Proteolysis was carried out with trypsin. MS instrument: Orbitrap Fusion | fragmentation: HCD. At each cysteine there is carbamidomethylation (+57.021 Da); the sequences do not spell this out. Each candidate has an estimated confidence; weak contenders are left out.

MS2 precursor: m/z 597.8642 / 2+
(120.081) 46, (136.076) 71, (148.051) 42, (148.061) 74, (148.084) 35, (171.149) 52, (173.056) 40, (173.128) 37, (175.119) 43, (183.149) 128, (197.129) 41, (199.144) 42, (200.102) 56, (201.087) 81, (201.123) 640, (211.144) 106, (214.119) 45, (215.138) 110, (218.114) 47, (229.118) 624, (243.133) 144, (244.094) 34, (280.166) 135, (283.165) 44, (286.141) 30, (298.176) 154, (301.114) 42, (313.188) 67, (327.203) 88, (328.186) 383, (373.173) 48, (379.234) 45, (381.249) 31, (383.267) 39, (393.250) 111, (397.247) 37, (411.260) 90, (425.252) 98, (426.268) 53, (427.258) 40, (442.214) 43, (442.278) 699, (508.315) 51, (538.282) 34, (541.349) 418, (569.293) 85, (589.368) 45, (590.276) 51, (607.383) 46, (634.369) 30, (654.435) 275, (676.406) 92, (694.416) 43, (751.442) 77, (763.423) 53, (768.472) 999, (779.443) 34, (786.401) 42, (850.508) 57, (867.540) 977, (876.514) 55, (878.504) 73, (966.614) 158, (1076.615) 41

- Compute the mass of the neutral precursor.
  In daltons, 1193.714, from (m/z − 1.00728) × 2.

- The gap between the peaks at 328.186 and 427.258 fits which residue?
  The spacing comes out at 99.072. That corresponds to valine (V), residue mass 99.068.

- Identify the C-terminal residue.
  Arginine, i.e. R.

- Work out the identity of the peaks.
  - y1, 175.119
- y4, 442.278
- y5, 541.349
- y6, 654.435
- y7, 768.472
- y8, 867.540
- y9, 966.614
- b2, 229.118
- b3, 328.186
- b4, 427.258
- b8, 850.508
- y4-17, 425.252
- y7-17, 751.442
- a2, 201.123
- int. VV-28, 171.149
- int. PL-28, 183.149
- int. VP, 197.129
- int. VV, 199.144
- int. PL, 211.144
- int. VN, 214.119
- int. VVN, 313.188
- int. VNL, 327.203

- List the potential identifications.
  DLVVNLVPLGR (0.99)

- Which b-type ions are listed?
  b2, b3, b4 and b8.